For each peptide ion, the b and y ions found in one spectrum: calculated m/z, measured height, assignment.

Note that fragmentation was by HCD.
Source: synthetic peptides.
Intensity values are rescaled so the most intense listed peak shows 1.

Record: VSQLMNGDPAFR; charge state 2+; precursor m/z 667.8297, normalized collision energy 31
175.119 0.07 y1 | 187.108 0.05 b2 | 315.166 0.21 b3 |
322.187 0.03 y2 | 393.224 0.02 y3 | 428.250 0.13 b4 |
490.277 1.00 y4 | 559.291 0.03 b5 | 574.779 0.02 y10^2 |
605.304 0.05 y5 | 618.296 0.01 y11^2 | 662.326 0.23 y6 |
673.334 0.01 b6 | 776.369 0.54 y7 | 907.409 0.62 y8 |
1020.493 0.33 y9 | 1148.552 0.04 y10 | 1235.584 0.03 y11

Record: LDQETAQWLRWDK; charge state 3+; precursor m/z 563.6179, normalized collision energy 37
147.113 0.32 y1 | 229.118 0.40 b2 | 262.140 0.20 y2 |
357.177 0.07 b3 | 359.206 0.05 y5^2 | 448.219 0.19 y3 |
452.245 0.09 y6^2 | 516.275 0.12 y7^2 | 551.793 0.29 y8^2 |
602.317 0.32 y9^2 | 604.320 0.52 y4 | 666.838 0.15 y10^2 |
714.357 0.03 b11^2 | 717.404 0.52 y5 | 730.868 0.11 y11^2 |
788.381 0.24 y12^2 | 903.484 1.00 y6 | 1031.542 0.49 y7 |
1102.579 0.42 y8 | 1203.627 0.39 y9 | 1332.670 0.19 y10

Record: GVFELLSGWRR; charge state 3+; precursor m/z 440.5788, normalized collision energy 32
157.097 0.07 b2 | 175.119 0.17 y1 | 387.722 0.13 y6^2 |
444.264 0.51 y7^2 | 508.785 0.36 y8^2 | 573.309 0.04 b10^2 |
574.321 0.04 y4 | 582.320 1.00 y9^2 | 661.353 0.05 y5 |
774.437 0.04 y6

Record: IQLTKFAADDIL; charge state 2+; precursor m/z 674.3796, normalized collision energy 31
132.102 0.14 y1 | 242.150 0.95 b2 | 245.186 0.14 y2 |
355.234 0.16 b3 | 456.282 0.08 b4 | 494.777 0.04 b9^2 |
552.290 0.45 b10^2 | 584.377 0.04 b5 | 608.832 0.03 b11^2 |
731.445 0.08 b6 | 802.482 0.11 b7 | 873.519 0.07 b8 |
892.477 0.04 y8 | 988.546 0.08 b9 | 993.525 0.10 y9 |
1103.573 1.00 b10 | 1106.609 0.23 y10 | 1216.657 0.06 b11

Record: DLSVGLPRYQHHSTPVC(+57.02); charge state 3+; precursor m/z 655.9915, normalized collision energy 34
179.048 1.00 y1 | 229.118 0.39 b2 | 278.117 0.08 y2 |
316.150 0.16 b3 | 375.170 0.48 y3 | 472.240 0.02 b5 |
476.217 0.09 y4 | 565.304 0.01 b10^2 | 691.325 0.05 y11^2 |
700.308 0.05 y6 | 702.363 0.04 b12^2 | 745.879 0.02 b13^2 |
747.867 0.02 y12^2 | 776.378 0.15 y13^2 | 796.402 0.02 b14^2 |
825.912 0.05 y14^2 | 869.428 0.16 y15^2 | 894.463 0.02 b16^2 |
1266.659 0.02 b11

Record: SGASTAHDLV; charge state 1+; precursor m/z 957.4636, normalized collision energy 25
404.178 0.02 b5 | 475.215 0.04 b6 | 483.256 0.65 y4 |
554.293 0.17 y5 | 612.274 0.49 b7 | 655.341 0.13 y6 |
727.301 0.95 b8 | 742.373 0.09 y7 | 813.410 0.06 y8 |
840.385 1.00 b9

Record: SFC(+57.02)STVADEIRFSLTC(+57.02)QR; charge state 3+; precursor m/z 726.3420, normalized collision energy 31
175.119 0.10 y1 | 235.108 0.19 b2 | 395.138 0.09 b3 |
463.208 0.02 y3 | 534.274 0.03 y8^2 | 564.256 0.02 y4 |
590.816 0.15 y9^2 | 655.338 0.24 y10^2 | 677.340 0.02 y5 |
712.851 0.18 y11^2 | 748.370 0.65 y12^2 | 797.904 0.46 y13^2 |
848.428 0.47 y14^2 | 891.944 0.97 y15^2 | 911.440 0.05 y7 |
971.959 1.00 y16^2

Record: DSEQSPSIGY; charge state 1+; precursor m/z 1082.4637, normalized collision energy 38
182.081 0.48 y1 | 203.066 0.59 b2 | 239.103 1.00 y2 |
332.109 0.48 b3 | 352.187 0.44 y3 | 439.219 0.11 y4 |
460.167 0.24 b4 | 536.271 0.51 y5 | 547.199 0.38 b5 |
623.304 0.02 y6 | 644.252 0.03 b6

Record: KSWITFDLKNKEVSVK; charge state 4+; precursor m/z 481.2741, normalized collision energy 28
147.113 0.33 y1 | 216.134 0.03 b2 | 246.181 0.06 y2 |
308.676 0.09 b5^2 | 333.213 0.15 y3 | 348.885 0.39 y9^3 |
402.214 0.15 b3 | 432.282 0.18 y4 | 436.250 0.24 y11^3 |
466.282 0.30 y8^2 | 469.933 0.21 y12^3 | 507.628 0.03 y13^3 |
515.298 0.45 b4 | 522.824 0.39 y9^2 | 561.324 0.12 y5 |
569.654 0.03 y14^3 | 580.338 0.85 y10^2 | 592.661 0.06 b15^3 |
598.665 0.12 y15^3 | 616.345 0.21 b5 | 617.335 0.09 b10^2 |
653.872 1.00 y11^2 | 681.382 0.06 b11^2 | 704.396 0.70 y12^2 |
760.938 0.27 y13^2 | 803.462 0.09 y7 | 878.441 0.12 b7

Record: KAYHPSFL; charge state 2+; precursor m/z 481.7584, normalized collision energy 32
132.102 0.23 y1 | 200.139 0.03 b2 | 250.634 0.03 b4^2 |
279.170 0.56 y2 | 299.161 0.02 b5^2 | 342.677 0.32 b6^2 |
363.203 0.05 b3 | 366.202 0.07 y3 | 416.211 0.05 b7^2 |
463.255 0.56 y4 | 500.262 1.00 b4 | 597.314 0.04 b5 |
600.314 0.07 y5 | 684.346 0.19 b6 | 763.377 0.05 y6 |
831.415 0.10 b7 | 834.414 0.20 y7

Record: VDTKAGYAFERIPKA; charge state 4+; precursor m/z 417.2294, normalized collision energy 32
215.103 0.19 b2 | 218.150 0.19 y2 | 315.203 0.52 y3 |
428.287 0.05 y4 | 430.753 0.19 y7^2 | 450.922 0.19 y12^3 |
466.272 0.14 y8^2 | 484.605 0.19 y13^3 | 522.947 0.29 y14^3 |
547.803 0.14 y9^2 | 576.314 0.71 y10^2 | 584.388 0.19 y5 |
611.833 1.00 y11^2 | 675.880 0.33 y12^2 | 713.430 0.38 y6 |
860.499 0.57 y7 | 931.536 0.43 y8 | 1151.621 0.14 y10 |
1222.658 0.05 y11

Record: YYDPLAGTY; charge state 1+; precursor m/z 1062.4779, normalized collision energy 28
327.134 0.06 b2 | 411.187 0.05 y4 | 442.161 0.36 b3 |
524.271 0.04 y5 | 539.214 0.17 b4 | 621.324 1.00 y6 |
652.298 0.29 b5 | 723.335 0.78 b6 | 736.351 0.09 y7 |
780.356 0.29 b7 | 881.404 0.41 b8

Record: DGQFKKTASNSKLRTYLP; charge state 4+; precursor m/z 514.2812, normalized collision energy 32
116.071 1.00 y1 | 173.056 0.04 b2 | 229.155 0.03 y2 |
301.114 0.07 b3 | 438.732 0.01 b8^2 | 448.183 0.01 b4 |
539.270 0.02 b10^2 | 546.314 0.02 y9^2 | 554.969 0.03 b15^3 |
585.337 0.03 y15^3 | 589.830 0.01 y10^2 | 609.323 0.37 b16^3 |
625.349 0.01 y11^2 | 647.018 0.37 b17^3 | 675.872 0.01 y12^2 |
704.373 0.02 b6 | 762.451 0.02 y6 | 913.481 0.08 b16^2